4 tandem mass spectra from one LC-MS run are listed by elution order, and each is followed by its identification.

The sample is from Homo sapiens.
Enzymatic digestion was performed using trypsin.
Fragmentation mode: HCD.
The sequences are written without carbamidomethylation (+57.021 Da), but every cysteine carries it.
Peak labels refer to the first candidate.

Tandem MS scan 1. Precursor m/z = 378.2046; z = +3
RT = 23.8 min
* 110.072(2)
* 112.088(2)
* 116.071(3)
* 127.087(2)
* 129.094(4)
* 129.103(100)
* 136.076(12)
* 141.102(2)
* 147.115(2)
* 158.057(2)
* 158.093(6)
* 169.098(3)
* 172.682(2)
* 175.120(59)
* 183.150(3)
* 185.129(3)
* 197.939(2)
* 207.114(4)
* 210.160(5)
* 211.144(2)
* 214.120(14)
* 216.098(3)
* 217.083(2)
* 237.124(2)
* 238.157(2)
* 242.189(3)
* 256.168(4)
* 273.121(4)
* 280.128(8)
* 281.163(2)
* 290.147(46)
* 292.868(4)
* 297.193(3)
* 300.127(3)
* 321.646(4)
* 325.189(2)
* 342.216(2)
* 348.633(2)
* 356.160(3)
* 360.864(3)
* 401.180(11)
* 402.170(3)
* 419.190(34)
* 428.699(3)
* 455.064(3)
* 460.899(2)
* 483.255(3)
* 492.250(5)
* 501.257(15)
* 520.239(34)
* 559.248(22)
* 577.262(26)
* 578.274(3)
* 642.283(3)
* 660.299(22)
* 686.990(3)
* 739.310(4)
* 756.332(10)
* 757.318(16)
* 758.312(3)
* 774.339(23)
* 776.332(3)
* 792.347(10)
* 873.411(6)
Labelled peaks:
* 175.120 = y1 +R
* 290.147 = y2 +D
* 419.190 = y3 +E
* 520.239 = y4 +T
* 577.262 = y5 +G
* 792.347 = y7 +NT
* 242.189 = b2 +IK
* 158.093 = y1-NH3
* 273.121 = y2-NH3
* 401.180 = y3-H2O
* 559.248 = y5-H2O
* 280.128 = y5-H2O++
* 660.299 = y6-H2O
* 774.339 = y7-H2O
* 873.411 = y8-H2O
* 501.257 = y9-H2O++
* 214.120 = internal VN
* 216.098 = internal NT
* 342.216 = internal KVN
* 112.088 = imm. R-NH3
Peptide: IKVNTGTEDR
Match confidence: 0.99
PTMs: none
Calculated mass: 1131.5884 Da
Mass error: +3.1 ppm
Protein match: Alpha-1,3-mannosyl-glycoprotein 4-beta-N-acetylglucosaminyltransferase C (MGAT4C, Q9UBM8)
Stretches of unproven order: I1-K2, N4-T5

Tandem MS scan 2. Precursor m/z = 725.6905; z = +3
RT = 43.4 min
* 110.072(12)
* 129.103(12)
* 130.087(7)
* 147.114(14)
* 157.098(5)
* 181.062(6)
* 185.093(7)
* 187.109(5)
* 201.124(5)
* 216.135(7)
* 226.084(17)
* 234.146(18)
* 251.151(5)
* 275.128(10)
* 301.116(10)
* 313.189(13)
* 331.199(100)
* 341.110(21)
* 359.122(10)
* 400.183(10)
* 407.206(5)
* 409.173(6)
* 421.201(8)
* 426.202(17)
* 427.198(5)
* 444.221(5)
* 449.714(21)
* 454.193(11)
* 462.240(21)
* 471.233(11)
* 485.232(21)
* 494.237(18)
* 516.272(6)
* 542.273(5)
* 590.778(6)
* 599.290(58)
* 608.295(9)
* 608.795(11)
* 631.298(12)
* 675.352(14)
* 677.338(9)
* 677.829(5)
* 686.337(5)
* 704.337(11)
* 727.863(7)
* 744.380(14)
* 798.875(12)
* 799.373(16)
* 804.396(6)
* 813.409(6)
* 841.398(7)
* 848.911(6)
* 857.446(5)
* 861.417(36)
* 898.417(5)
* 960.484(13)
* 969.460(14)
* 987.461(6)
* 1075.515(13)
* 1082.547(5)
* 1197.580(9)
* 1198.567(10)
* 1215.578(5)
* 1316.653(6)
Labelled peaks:
* 147.114 = y1 +K
* 234.146 = y2 +S
* 331.199 = y3 +P
* 462.240 = y4 +M
* 675.352 = y6 +NV
* 804.396 = y7 +E
* 861.417 = y8 +G
* 960.484 = y9 +V
* 1075.515 = y10 +D
* 1316.653 = y13 +GAL
* 359.122 = b3 +Q(deam)ND
* 987.461 = b9
* 494.237 = b9++
* 1215.578 = b11 +LD
* 608.295 = b11++
* 686.337 = b13++ +VG
* 129.103 = y1-H2O
* 130.087 = y1-NH3
* 216.135 = y2-H2O
* 313.189 = y3-H2O
* 157.098 = y3-H2O++
* 226.084 = b2-H2O
* 341.110 = b3-H2O
* 454.193 = b4-H2O
* 704.337 = b6-H2O
* 841.398 = b7-H2O
* 421.201 = b7-H2O++
* 898.417 = b8-H2O
* 449.714 = b8-H2O++
* 969.460 = b9-H2O
* 485.232 = b9-H2O++
* 1082.547 = b10-H2O
* 1197.580 = b11-H2O
* 599.290 = b11-H2O++
* 677.338 = b13-H2O++
* 677.829 = b13-NH3++
* 798.875 = b15-H2O++
* 799.373 = b15-NH3++
* 848.911 = b16-NH3++
* 185.093 = internal PS
* 251.151 = internal LH
* 275.128 = internal HH
* 301.116 = internal GEN
* 400.183 = internal VGEN
* 110.072 = imm. H
* 608.795 = b11++ 13C
Peptide: Q(deam)NDILHHGALDVGENVMPSK
Match confidence: 0.95
Lower-ranked matches: QN(deam)DILHHGALDVGENVMPSK (0.05)
PTMs: deamidation on Q1
Calculated mass: 2174.0426 Da
Mass error: +3.2 ppm
Protein match: Alpha-1,3-mannosyl-glycoprotein 4-beta-N-acetylglucosaminyltransferase C (MGAT4C, Q9UBM8)
Stretches of unproven order: Q1-D3, I4-H7, G8-A9, N15-V16

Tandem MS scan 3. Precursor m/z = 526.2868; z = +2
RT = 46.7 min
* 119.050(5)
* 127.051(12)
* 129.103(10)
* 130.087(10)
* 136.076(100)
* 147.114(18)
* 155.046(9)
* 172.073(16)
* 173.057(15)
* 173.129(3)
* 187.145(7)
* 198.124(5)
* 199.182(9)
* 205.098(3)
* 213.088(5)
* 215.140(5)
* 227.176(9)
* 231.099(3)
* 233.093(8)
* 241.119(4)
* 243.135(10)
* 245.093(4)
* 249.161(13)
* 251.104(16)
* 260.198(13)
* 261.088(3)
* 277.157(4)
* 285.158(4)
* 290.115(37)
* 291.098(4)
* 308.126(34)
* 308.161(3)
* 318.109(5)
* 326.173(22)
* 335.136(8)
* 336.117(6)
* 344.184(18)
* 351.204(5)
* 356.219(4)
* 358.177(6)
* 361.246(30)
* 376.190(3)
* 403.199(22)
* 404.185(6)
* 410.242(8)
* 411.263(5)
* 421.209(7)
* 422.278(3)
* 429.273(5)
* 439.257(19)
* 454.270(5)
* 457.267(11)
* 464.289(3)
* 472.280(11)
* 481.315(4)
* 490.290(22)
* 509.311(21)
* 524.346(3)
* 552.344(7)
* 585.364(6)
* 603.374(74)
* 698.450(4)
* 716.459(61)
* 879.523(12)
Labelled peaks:
* 147.114 = y1 +K
* 260.198 = y2 +I
* 361.246 = y3 +T
* 490.290 = y4 +E
* 603.374 = y5 +L
* 716.459 = y6 +L
* 879.523 = y7 +Y
* 173.057 = b2 +GN(deam)
* 336.117 = b3 +Y
* 129.103 = y1-H2O
* 130.087 = y1-NH3
* 472.280 = y4-H2O
* 585.364 = y5-H2O
* 698.450 = y6-H2O
* 155.046 = b2-H2O
* 318.109 = b3-H2O
* 308.126 = a3
* 187.145 = internal TI-CO
* 199.182 = internal LL-CO
* 213.088 = internal ET-H2O
* 215.140 = internal TI
* 227.176 = internal LL
* 231.099 = internal ET
* 243.135 = internal LE
* 249.161 = internal YL-CO
* 277.157 = internal YL
* 326.173 = internal LET-H2O
* 344.184 = internal LET
* 356.219 = internal LLE
* 457.267 = internal LLET
* 136.076 = imm. Y
Peptide: GN(deam)YLLETIK
Match confidence: 0.95
PTMs: deamidation on N2
Calculated mass: 1050.5597 Da
Mass error: -0.6 ppm
Protein match: Alpha-1,3-mannosyl-glycoprotein 4-beta-N-acetylglucosaminyltransferase C (MGAT4C, Q9UBM8)
Stretches of unproven order: G1-N2

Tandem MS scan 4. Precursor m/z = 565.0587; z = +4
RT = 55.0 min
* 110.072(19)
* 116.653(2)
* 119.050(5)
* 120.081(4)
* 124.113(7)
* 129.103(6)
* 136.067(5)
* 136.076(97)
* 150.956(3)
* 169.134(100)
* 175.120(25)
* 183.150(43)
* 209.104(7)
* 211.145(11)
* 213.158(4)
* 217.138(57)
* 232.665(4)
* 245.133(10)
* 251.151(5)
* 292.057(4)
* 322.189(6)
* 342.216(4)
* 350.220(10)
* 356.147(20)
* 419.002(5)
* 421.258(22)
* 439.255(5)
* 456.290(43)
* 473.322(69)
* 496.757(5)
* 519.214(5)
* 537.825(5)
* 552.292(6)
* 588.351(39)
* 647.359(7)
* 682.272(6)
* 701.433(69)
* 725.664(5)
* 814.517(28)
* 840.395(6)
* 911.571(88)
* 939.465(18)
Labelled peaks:
* 175.120 = y1 +R
* 473.322 = y4 +GLK
* 588.351 = y5 +D
* 701.433 = y6 +L
* 814.517 = y7 +I
* 911.571 = y8 +P
* 456.290 = y8++
* 537.825 = y9++ +Y
* 245.133 = b2 +LM
* 342.216 = y6-H2O++
* 217.138 = a2
* 183.150 = internal PI-CO
* 209.104 = internal HA
* 211.145 = internal PI
* 251.151 = internal IH
* 322.189 = internal IHA
* 350.220 = internal VIH
* 356.147 = internal PEE
* 421.258 = internal VIHA
* 439.255 = internal PILD
* 519.214 = internal PEEY
* 682.272 = internal PEEYY
* 110.072 = imm. H
* 136.076 = imm. Y
Peptide: LMVIHAPEEYYPILDGLKR
Match confidence: 0.90
PTMs: none
Calculated mass: 2256.1977 Da
Mass error: +3.6 ppm
Protein match: Alpha-1,3-mannosyl-glycoprotein 4-beta-N-acetylglucosaminyltransferase C (MGAT4C, Q9UBM8)
Stretches of unproven order: L1-M2, V3-Y10, G16-K18